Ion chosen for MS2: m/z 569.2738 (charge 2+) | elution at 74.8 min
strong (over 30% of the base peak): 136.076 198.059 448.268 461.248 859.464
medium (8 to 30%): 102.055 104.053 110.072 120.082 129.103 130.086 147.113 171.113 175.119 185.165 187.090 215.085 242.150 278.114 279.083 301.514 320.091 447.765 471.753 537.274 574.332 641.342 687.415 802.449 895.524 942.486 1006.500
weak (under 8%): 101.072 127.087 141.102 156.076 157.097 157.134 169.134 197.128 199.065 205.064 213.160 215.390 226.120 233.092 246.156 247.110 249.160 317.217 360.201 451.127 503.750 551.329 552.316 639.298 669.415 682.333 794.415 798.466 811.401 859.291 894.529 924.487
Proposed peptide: MM(ox)GDLLTNAR
Est. probability: 0.98
PTMs: oxidation on M2
Formula: C45H80N14O16S2
Calculated mass: 1136.5318 Da
Precursor error: +1.1 ppm
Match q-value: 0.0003
Order not fixed by the main ion series: none
Assigned peaks:
immonium M	104.05
y1+	175.12
b2-CH4SO+	215.09
y2+	246.16
b2+	279.08
internal-M(ox)GD	320.09
y3+	360.20
b4+	451.13
y4+	461.25
y9-CH4SO++	471.75
y9++	503.75
precursor-CH4SO++	537.27
y5+	574.33
y6+	687.42
y7+	802.45
y8+	859.46
y9+	1006.50

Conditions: Sample details: organism: Gallus gallus; fraction: high-pH fraction 7. The peptides come from proteins digested with trypsin. Recorded with HCD fragmentation (instrument: Q Exactive).